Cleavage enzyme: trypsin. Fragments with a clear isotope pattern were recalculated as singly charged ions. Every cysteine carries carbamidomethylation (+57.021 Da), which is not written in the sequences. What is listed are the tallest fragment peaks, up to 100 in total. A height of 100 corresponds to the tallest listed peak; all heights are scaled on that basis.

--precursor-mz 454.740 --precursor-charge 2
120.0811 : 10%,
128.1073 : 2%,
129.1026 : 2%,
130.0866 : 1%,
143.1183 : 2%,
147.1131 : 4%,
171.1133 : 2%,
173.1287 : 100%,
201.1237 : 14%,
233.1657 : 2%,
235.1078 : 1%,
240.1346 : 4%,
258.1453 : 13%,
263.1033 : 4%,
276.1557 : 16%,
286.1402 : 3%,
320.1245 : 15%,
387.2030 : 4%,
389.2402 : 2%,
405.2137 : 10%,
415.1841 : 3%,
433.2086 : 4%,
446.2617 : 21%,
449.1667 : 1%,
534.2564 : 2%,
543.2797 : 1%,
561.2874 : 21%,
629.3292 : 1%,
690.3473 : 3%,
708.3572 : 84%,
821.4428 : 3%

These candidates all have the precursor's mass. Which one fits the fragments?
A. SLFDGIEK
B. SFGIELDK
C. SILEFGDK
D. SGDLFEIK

Which one? A, SLFDGIEK. Match counts for b and y ions: 8 for A, 5 for B, 4 for C and 3 for D.

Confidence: confident, 99%
Marked peaks: [(147.11, "y1+"), (276.16, "y2+"), (389.24, "y3+"), (446.26, "y4+"), (561.29, "y5+"), (708.36, "y6+"), (821.44, "y7+"), (201.12, "b2+"), (129.10, "y1-H2O+"), (130.09, "y1-NH3+"), (258.15, "y2-H2O+"), (543.28, "y5-H2O+"), (690.35, "y6-H2O+"), (173.13, "a2+"), (143.12, "GI-CO internal"), (171.11, "GI internal"), (235.11, "FD-CO internal"), (263.10, "FD internal"), (286.14, "DGI internal"), (320.12, "FDG internal"), (415.18, "DGIE internal"), (433.21, "LFDG internal"), (120.08, "imm(F)")]